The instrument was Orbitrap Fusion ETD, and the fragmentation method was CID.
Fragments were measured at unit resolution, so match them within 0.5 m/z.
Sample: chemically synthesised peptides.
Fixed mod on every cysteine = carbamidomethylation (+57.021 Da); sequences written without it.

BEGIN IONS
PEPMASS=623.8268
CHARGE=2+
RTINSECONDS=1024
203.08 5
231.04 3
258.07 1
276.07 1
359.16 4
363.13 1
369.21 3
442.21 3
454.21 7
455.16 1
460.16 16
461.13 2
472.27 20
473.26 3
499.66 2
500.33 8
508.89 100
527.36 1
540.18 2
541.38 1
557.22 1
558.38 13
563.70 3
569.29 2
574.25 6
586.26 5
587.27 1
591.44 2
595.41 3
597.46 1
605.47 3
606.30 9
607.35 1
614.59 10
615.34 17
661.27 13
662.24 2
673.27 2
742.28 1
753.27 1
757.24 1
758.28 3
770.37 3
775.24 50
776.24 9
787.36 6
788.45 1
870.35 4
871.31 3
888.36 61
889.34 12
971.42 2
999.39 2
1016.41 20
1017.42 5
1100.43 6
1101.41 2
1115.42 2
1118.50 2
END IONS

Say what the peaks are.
{"276.07": "y2+ +EK", "363.13": "y3+ +S", "460.16": "y4+ +P", "574.25": "y5+ +N", "661.27": "y6+ +S", "775.24": "y7+ +N", "888.36": "y8+ +L", "1016.41": "y9+ +K", "508.89": "y9++", "558.38": "y10++ +V", "231.04": "b2+ +MV", "359.16": "b3+ +K", "472.27": "b4+ +L", "586.26": "b5+ +N", "673.27": "b6+ +S", "787.36": "b7+ +N", "971.42": "b9+ +PS", "1100.43": "b10+ +E", "442.21": "y4-H2O+", "758.28": "y7-NH3+", "870.35": "y8-H2O+", "999.39": "y9-NH3+", "499.66": "y9-H2O++", "454.21": "b4-H2O+", "770.37": "b7-NH3+", "203.08": "a2+", "614.59": "precursor-H2O++", "461.13": "y4+ isotope", "473.26": "b4+ isotope", "587.27": "b5+ isotope", "662.24": "y6+ isotope", "776.24": "y7+ isotope", "788.45": "b7+ isotope", "889.34": "y8+ isotope", "1017.42": "y9+ isotope", "1101.41": "b10+ isotope"}

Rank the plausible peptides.
MVKLNSNPSEK - confident

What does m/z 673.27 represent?
The peak at m/z 673.27 is assigned to b6+, which represents the first 6 residues (MVKLNS), charge 1+.